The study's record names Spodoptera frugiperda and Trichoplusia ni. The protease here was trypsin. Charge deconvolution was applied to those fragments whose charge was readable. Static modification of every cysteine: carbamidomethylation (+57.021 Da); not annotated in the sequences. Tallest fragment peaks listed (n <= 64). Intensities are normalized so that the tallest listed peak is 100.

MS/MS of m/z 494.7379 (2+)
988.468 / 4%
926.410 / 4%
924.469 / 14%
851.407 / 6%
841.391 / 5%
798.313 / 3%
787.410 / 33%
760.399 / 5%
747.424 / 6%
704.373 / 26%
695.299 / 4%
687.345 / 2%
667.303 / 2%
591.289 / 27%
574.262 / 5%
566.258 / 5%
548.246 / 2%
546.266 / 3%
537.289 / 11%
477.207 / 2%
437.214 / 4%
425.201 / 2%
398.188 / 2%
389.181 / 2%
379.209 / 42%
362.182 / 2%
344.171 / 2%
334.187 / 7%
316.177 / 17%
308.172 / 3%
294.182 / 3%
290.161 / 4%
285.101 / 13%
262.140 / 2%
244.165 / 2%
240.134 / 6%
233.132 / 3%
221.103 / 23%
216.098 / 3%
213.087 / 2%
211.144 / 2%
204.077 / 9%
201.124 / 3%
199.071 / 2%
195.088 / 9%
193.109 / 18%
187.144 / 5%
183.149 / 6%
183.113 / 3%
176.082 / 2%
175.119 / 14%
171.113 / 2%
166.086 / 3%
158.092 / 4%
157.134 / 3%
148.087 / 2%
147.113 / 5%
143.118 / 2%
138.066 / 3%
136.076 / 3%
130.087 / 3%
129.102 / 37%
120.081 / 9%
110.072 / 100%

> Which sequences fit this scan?
HM(+15.99)LPN(+0.98)GFR (99%)

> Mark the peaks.
y1 175.12 | y3 379.21 | y5 591.29 | y6 704.37 | y7 851.41 | b2 285.10 | b3 398.19 | y1-NH3 158.09 | y3-NH3 362.18 | y4-NH3 477.21 | y5-NH3 574.26 | y6-NH3 687.35 | y7-CH4SO 787.41 | b2-CH4SO 221.10 | b3-CH4SO 334.19 | b5-CH4SO 546.27 | parent 988.47 | internal-LP-CO 183.15 | internal-LP 211.14 | internal-PN(+0.98) 213.09 | immonium H 110.07 | immonium F 120.08

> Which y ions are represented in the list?
y1, y3, y5, y6 and y7.

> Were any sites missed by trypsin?
None were missed.